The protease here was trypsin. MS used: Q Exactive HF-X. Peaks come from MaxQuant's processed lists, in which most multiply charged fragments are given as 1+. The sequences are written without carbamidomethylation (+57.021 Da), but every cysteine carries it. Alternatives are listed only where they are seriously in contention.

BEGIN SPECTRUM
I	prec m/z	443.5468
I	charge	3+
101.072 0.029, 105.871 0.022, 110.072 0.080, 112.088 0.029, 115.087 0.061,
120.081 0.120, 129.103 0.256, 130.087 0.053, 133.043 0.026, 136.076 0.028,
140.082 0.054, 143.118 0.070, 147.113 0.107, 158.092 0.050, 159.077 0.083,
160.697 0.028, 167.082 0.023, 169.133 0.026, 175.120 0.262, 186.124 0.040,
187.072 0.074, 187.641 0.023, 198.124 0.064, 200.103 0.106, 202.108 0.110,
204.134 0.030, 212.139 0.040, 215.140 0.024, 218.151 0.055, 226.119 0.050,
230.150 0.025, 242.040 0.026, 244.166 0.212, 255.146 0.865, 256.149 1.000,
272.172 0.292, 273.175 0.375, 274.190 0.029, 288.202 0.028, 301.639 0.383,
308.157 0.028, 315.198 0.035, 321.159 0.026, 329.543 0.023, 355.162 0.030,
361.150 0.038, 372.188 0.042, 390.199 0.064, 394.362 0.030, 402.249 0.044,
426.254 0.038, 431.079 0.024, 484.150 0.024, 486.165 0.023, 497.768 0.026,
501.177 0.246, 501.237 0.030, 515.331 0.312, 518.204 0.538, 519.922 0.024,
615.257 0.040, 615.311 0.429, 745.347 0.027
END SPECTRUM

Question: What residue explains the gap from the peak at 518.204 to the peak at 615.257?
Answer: For a gap of 97.053, the match is proline (P), with residue mass 97.053.

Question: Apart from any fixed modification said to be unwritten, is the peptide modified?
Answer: Negative.

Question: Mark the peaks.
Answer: 147.113 y1 +K, 204.134 y2 +G, 390.199 y4 +EG, 615.311 y6 +PQ, 308.157 y6(2+), 518.204 b4, 615.257 b5 +P, 129.103 y1-H2O, 130.087 y1-NH3, 186.124 y2-H2O, 372.188 y4-H2O, 501.237 y5-NH3, 501.177 b4-NH3, 355.162 internal-PQE, 101.072 imm. Q, 133.043 imm. C(cam)

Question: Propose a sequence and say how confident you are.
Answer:
1. KCDNPVPQEGGK	almost certain